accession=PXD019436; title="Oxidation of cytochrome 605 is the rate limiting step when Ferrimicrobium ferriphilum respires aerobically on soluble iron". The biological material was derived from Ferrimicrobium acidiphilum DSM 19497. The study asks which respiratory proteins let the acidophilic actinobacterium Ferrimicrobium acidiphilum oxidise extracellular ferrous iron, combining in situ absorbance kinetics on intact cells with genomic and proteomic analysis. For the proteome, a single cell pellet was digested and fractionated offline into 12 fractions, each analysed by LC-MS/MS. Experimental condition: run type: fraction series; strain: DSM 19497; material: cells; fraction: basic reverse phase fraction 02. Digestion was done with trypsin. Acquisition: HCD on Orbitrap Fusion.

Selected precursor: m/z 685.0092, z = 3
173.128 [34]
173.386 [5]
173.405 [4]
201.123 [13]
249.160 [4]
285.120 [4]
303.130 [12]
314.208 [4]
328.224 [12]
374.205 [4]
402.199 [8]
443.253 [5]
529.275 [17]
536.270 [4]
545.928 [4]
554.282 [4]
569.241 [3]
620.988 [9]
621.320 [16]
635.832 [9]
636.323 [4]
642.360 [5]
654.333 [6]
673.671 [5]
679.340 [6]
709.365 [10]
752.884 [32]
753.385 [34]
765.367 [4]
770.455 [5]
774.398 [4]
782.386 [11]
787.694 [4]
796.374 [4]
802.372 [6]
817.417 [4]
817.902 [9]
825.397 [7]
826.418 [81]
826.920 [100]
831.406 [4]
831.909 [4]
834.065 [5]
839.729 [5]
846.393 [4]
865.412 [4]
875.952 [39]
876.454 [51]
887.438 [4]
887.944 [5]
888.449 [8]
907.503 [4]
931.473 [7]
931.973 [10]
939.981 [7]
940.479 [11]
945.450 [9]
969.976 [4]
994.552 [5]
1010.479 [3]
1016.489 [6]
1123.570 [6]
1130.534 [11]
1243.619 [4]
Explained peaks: y5+ = 529.275; y6+ +L = 642.360; y7+ +K = 770.455; y9+ +SH = 994.552; y11++ +FE = 635.832; y12++ +F = 709.365; y13++ +S = 752.884; y14++ +F = 826.418; y15++ +V = 875.952; y16++ +Q = 939.981; b3+ +SSQ = 303.130; b4+ +V = 402.199; y14-H2O++ = 817.417; y14-NH3++ = 817.902; y16-NH3++ = 931.473; b3-H2O+ = 285.120; a4+ = 374.205; parent-NH3+++ = 679.340; y13++ 13C = 753.385; y14++ 13C = 826.920; y15++ 13C = 876.454; y16-NH3++ 13C = 931.973; y16++ 13C = 940.479
Candidates:
  SSQVFSFFESHKLPAGER (prob. 0.99)
Error: -0.3 ppm
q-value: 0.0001
Protein match: Aminopeptidase (pepN, A0A0D8FXE1)
Organism: Ferrimicrobium acidiphilum
Order taken from the database: F8-E9, S10-H11, P14-R18